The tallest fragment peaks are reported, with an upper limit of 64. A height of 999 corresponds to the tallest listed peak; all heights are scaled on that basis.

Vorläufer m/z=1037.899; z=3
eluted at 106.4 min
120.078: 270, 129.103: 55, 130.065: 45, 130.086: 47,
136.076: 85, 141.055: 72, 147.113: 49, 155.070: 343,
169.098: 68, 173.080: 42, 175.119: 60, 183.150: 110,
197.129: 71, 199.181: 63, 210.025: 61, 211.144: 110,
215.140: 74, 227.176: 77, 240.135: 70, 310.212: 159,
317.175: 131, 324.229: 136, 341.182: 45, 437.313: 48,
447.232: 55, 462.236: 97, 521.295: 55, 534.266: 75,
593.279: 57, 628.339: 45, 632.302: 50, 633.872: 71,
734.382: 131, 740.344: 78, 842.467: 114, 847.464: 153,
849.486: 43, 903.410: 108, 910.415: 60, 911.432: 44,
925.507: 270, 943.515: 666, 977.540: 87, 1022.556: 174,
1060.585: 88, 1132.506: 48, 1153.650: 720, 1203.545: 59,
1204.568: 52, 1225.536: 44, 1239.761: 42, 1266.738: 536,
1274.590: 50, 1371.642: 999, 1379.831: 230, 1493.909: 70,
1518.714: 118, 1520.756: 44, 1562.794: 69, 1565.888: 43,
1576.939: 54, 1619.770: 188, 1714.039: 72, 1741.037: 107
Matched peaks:
ion	m/z
y1+ +K	147.113
y3+ +WE	462.236
y4+ +M	593.279
y5+ +F	740.344
y6+ +Y	903.410
y8+ +TQ	1132.506
y9+ +A	1203.545
y10+ +A	1274.590
y11+ +P	1371.642
y12+ +F	1518.714
y13+ +T	1619.770
b4+	628.339
b6+ +TL	842.467
b7+ +T	943.515
b9+ +PI	1153.650
b10+ +L	1266.738
b10++	633.872
b11+ +L	1379.831
b14+ +ITF	1741.037
y1-H2O+	129.103
y1-NH3+	130.086
b7-H2O+	925.507
b8-H2O+	1022.556
b13-NH3+	1576.939
internal-PA	169.098
internal-PI-CO	183.150
internal-TL-H2O	197.129
internal-IL-CO	199.181
internal-PI	211.144
internal-TL	215.140
internal-IL	227.176
internal-PAA	240.135
internal-PIL	324.229
internal-PAAT	341.182
internal-PILL	437.313
internal-PAATQY	632.302
imm. Y	136.076
Candidate peptides:
- RWWVTLTPILLITFPAATQYFMWEK, probability 90%
Monoisotopic mass: 3110.6456 Da; Explained intensity: 71%; Bonds covered: 17 of 24; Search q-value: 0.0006; Protein's organism: Candidatus Methylomirabilis; Neutral mass: 3110.675 Da; Order not shown by the fragments: R1-V4, T5-L6, P8-I9, T18-Q19, W23-E24

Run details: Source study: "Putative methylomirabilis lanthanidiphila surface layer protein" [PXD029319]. Material from Candidatus Methylomirabilis lanthanidiphila was analysed. Conditions of this sample: material: enriched S-layer patches from bioreactor enrichment culture; medium: nitrite mineral medium with methane; extract: S-layer enrichment (SDS boiling, ultracentrifugation). The protein sample was treated with trypsin for digestion. Spectra from Q Exactive.